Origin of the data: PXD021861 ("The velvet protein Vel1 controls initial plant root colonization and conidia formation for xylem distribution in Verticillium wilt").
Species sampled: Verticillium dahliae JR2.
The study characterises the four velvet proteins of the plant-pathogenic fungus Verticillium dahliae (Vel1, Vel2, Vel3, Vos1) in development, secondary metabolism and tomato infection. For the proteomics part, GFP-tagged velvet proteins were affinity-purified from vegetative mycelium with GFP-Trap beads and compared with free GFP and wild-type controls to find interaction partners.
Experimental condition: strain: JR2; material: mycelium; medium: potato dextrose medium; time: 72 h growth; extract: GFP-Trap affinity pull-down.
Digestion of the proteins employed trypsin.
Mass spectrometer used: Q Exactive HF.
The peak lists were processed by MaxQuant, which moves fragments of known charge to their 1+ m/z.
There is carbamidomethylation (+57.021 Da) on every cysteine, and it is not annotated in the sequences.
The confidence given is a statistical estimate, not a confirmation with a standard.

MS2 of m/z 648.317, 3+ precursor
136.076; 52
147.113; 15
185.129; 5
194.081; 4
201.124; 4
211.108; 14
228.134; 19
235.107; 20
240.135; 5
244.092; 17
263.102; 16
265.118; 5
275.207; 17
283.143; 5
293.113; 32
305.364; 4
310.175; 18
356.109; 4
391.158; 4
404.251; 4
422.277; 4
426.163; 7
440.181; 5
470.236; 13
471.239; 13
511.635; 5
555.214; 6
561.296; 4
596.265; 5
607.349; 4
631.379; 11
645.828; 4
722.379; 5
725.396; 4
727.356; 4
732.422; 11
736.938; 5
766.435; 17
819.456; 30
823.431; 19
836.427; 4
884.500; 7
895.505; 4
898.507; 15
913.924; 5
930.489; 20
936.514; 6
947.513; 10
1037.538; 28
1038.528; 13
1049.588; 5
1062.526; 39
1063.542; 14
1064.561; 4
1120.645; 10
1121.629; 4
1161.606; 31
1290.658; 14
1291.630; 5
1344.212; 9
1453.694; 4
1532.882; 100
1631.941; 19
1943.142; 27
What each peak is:
| m/z | ion |
|---|---|
| 147.113 | y1 |
| 275.207 | y2 |
| 404.251 | y3 |
| 631.379 | y5 |
| 732.422 | y6 |
| 819.456 | y7 |
| 947.513 | y8 |
| 1062.526 | y9 |
| 1161.606 | y10 |
| 1290.658 | y11 |
| 645.828 | y11++ |
| 727.356 | y12++ |
| 228.134 | b2 |
| 930.489 | y8-NH3 |
| 913.924 | y15-NH3++ |
| 211.108 | b2-NH3 |
| 391.158 | internal QDF |
| 426.163 | internal DFY |
| 440.181 | internal FYE |
| 136.076 | immonium Y |
Peptide call: VQDFYEVDQSTNIEKK
Estimated probability: 99%
Mods: none
Formula: C85H131N21O31
Calculated monoisotopic mass: 1941.9320 Da
Share of listed intensity explained: 38%
Backbone bonds with an ion: 12 of 15
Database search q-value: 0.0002
Order not shown by the fragments: V1-Q2, D3-F4, N12-I13